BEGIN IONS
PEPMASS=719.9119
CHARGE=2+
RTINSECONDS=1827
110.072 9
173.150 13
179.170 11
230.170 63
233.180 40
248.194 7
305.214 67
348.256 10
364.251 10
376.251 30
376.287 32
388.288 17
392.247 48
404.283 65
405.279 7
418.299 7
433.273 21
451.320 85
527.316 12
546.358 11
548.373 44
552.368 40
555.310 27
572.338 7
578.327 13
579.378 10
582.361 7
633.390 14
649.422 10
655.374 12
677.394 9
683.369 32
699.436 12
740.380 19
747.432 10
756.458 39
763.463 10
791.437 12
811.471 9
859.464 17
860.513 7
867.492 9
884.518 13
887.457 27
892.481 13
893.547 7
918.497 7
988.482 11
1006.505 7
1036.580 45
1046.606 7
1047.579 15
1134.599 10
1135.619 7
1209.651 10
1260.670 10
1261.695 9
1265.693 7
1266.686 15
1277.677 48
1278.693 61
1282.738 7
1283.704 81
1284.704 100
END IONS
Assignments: y1 +K(+304.21) = 451.32, y2 +T = 552.37, y3 +F = 699.44, y4 +G = 756.46, y5 +Q = 884.52, y6 +Y = 1047.58, b1 +(+304.21)-S = 392.25, b2 +Y = 555.31, b3 +Q = 683.37, b5 +GF = 887.46, y5-17 = 867.49, a1 = 364.25, a2 = 527.32, a3 = 655.37, a5 = 859.46, intact tag = 305.21
Peptide call: (+304.21)-SYQGFTK(+304.21)
Chance of being right: 0.99
Molecular formula: C54[13C]14H105N11[15N]4O18; Theoretical neutral mass: 1437.8113 Da; Share of listed intensity explained: 32%; Cleavages seen: 6 of 6; Protein: Leucine--tRNA ligase, cytoplasmic (LARS1, Q9P2J5); Precursor neutral mass: 1437.809 Da; Cleavage: one end was not made by the enzyme; Residues the ladder does not order: none

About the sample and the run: The analysed material came from Homo sapiens. Sample conditions: material: cells; health: childhood B cell precursor acute lymphoblastic leukemia; extract: soluble protein after heat treatment; fraction: 56. Digestion of the proteins employed trypsin. MS/MS on Q Exactive HF, fragmentation by HCD.